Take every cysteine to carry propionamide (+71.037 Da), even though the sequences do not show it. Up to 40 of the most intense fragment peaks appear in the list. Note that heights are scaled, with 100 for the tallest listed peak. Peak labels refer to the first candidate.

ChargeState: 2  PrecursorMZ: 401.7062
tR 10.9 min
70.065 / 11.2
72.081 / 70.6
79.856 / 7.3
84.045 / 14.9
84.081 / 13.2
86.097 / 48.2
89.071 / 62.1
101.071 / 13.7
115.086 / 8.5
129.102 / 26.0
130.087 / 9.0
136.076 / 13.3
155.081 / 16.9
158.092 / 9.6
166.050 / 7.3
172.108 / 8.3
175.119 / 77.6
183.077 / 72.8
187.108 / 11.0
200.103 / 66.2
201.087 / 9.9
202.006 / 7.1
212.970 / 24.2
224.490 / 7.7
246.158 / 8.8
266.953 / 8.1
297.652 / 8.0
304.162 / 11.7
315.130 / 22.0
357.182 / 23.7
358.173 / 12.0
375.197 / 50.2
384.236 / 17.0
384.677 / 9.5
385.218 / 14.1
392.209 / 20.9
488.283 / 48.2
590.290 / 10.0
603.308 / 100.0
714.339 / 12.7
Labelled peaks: 175.119 y1 +R; 304.162 y2 +E; 375.197 y3 +A; 488.283 y4 +I; 603.308 y5 +D; 200.103 b2 +AQ; 315.130 b3 +D; 158.092 y1-17; 358.173 y3-17; 714.339 y6-17; 183.077 b2-17; 172.108 a2; 201.087 internal AE; 84.045 imm. E-18; 86.097 imm. L/I; 101.071 imm. Q
Best candidate: AQDIAER (confidence 0.98)
Precursor error: -0.3 ppm
Protein: Alanine--glyoxylate aminotransferase (AGXT, A7MBF1)
Order taken from the database: A1-Q2

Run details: Sample from Bos taurus. The sample: strain: German Holstein; material: kidney cortex and medulla; medium: total mixed ration, 15% crude protein. Protease used: trypsin. The instrument in this experiment was Q Exactive HF.